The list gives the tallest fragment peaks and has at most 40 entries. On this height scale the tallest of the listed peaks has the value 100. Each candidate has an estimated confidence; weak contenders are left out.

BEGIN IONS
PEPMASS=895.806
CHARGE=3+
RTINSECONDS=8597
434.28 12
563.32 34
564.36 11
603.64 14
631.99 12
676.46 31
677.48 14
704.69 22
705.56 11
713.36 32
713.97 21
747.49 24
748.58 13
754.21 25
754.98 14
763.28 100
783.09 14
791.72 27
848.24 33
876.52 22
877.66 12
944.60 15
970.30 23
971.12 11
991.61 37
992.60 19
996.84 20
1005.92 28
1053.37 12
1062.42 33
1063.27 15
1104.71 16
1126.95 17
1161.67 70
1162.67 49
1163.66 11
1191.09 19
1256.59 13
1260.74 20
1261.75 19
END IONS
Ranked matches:
#1 NEK[TMTpro]APVDFGYVGIDSILEQMR: secure
Mods: a TMTpro tag on K3 | Molecular formula: C113[13C]7H190N28[15N]2O37S | Calculated mass: 2684.3804 Da | Share of listed intensity explained: 84% | Backbone bonds with an ion: 12 of 20 | Organism: Homo sapiens | Precursor neutral mass: 2684.396 Da | Order not fixed by the main ion series: N1-A4, P5-F8, S15-L17
Fragment assignments: y3 434.28 | y4 563.32 | y4 isotope 564.36 | b8^2 603.64 | b9^2 631.99 | y5 or b3 676.46 | b10^2 713.36 | b4 747.49 | b4 isotope 748.58 | b11-H2O^2 754.21 | b11^2 763.28 | b12^2 791.72 | b13^2 848.24 | y7 876.52 | y7 isotope 877.66 | y17^2 970.30 | y8 991.61 | y8 isotope 992.60 | b16-H2O^2 or y18-H2O^2 996.84 | y18^2 or b16^2 1005.92 | b17-H2O^2 1053.37 | b17^2 1062.42 | y9 1104.71 | b18^2 1126.95 | y10 1161.67 | y10 isotope 1162.67 | b19^2 1191.09 | b20^2 1256.59 | y11 1260.74 | y11 isotope 1261.75

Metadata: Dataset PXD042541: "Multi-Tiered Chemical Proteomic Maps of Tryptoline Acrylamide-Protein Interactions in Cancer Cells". Source organism: Homo sapiens. Experimental condition: strain: Ramos; material: cells. The digesting enzyme was trypsin. Ions fragmented via CID. Fragments were measured at unit resolution, so match them within 0.5 m/z.